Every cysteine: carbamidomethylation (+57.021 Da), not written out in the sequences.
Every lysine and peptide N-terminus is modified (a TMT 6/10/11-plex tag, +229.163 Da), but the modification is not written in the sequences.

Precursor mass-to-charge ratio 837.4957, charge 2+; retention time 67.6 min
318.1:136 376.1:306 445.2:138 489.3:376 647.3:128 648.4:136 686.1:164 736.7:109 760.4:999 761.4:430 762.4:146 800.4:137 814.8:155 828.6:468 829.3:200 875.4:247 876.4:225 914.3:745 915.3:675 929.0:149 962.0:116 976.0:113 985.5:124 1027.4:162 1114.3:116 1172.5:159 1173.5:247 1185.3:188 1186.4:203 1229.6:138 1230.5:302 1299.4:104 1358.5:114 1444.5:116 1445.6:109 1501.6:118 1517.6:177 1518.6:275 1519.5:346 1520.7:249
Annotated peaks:
- y1, 376.1
- y2, 489.3
- y4, 647.3
- y5, 760.4
- y6, 875.4
- y9, 1172.5
- y10, 1229.6
- b2, 445.2
- b5, 686.1
- b7, 914.3
- b8, 1027.4
- b9, 1114.3
- precursor-H2O++, 828.6
- precursor-NH3++, 829.3
- y5 M+1, 761.4
Ranking: {"SQGPSLDLSALK": 0.99}
Modifications: only the fixed ones
Error: +0.2 ppm
Backbone bonds with an ion: 9 of 11
Precursor neutral mass: 1672.977 Da

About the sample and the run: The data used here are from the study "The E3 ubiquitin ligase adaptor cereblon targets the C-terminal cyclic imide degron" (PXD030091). Species listed for the study: Homo sapiens and Bos taurus. Sample conditions: strain: MM.1S; material: cultured cells; extract: tryptic peptides, high-pH reversed-phase fraction; fraction: 14. Enzyme used for proteolysis: trypsin. For these measurements the instrument was Orbitrap Fusion Lumos and fragmentation was done by CID. Fragment m/z values are accurate only to about 0.5.